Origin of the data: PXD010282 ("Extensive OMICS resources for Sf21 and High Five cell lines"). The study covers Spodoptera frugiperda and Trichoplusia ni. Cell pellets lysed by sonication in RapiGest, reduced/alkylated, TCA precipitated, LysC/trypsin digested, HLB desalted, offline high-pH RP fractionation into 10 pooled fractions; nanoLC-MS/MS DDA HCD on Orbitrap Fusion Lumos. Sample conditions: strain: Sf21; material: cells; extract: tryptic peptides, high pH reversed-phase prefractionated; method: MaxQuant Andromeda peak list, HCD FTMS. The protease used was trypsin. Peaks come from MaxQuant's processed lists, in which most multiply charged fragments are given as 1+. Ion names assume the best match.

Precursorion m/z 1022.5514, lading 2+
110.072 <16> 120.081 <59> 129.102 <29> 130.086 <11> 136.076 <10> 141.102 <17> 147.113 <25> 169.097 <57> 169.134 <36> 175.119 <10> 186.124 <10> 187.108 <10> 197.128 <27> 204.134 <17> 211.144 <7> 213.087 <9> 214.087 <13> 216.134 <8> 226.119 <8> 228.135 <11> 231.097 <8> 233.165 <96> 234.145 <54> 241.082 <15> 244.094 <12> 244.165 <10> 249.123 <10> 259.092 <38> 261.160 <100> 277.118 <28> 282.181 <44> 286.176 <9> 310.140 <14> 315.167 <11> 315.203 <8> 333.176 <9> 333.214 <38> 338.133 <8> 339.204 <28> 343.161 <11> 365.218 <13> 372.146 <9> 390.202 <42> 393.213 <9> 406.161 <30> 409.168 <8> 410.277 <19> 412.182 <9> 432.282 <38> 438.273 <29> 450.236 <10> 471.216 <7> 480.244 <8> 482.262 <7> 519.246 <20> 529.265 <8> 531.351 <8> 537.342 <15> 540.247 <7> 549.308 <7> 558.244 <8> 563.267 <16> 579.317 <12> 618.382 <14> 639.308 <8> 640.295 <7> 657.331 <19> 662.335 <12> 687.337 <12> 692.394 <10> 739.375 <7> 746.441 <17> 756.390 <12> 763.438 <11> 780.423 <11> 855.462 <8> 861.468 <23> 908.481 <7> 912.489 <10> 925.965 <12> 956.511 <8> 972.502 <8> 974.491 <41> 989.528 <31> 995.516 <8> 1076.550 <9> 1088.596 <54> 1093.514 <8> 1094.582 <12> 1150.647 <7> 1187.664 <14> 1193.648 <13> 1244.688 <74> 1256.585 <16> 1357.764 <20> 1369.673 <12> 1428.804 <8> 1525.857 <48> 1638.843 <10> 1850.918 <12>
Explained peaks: 147.113 -> y1, 234.145 -> y2, 333.214 -> y3, 432.282 -> y4, 531.351 -> y5, 618.382 -> y6, 746.441 -> y7, 861.468 -> y8, 989.528 -> y9, 1088.596 -> y10, 1187.664 -> y11, 1244.688 -> y12, 1357.764 -> y13, 1428.804 -> y14, 1525.857 -> y15, 763.438 -> y15^2, 261.160 -> b2, 390.202 -> b3, 519.246 -> b4, 687.337 -> b6, 956.511 -> b9, 129.102 -> y1-H2O, 130.086 -> y1-NH3, 216.134 -> y2-H2O, 315.203 -> y3-H2O, 972.502 -> y9-NH3, 233.165 -> a2, 141.102 -> internal PA-CO, 169.097 -> internal PA, 187.108 -> internal SV, 228.135 -> internal VQ, 231.097 -> internal EE-CO, 241.082 -> internal EE-H2O, 244.094 -> internal QD, 249.123 -> internal FE-CO, 259.092 -> internal EE, 277.118 -> internal FE, 282.181 -> internal PAL, 286.176 -> internal SVV, 315.167 -> internal QSV, 339.204 -> internal PALG, 343.161 -> internal VQD, 406.161 -> internal FEE, 438.273 -> internal PALGV, 537.342 -> internal PALGVV, 120.081 -> imm. F
Assignment: LFEEPALGVVQDQSVVVSK (confidence 0.99)
Molecular formula: C92H150N22O30 | Error: -0.3 ppm | Bonds covered: 17 of 18 | Measured neutral mass: 2043.088 Da | Residues the ladder does not order: L1-F2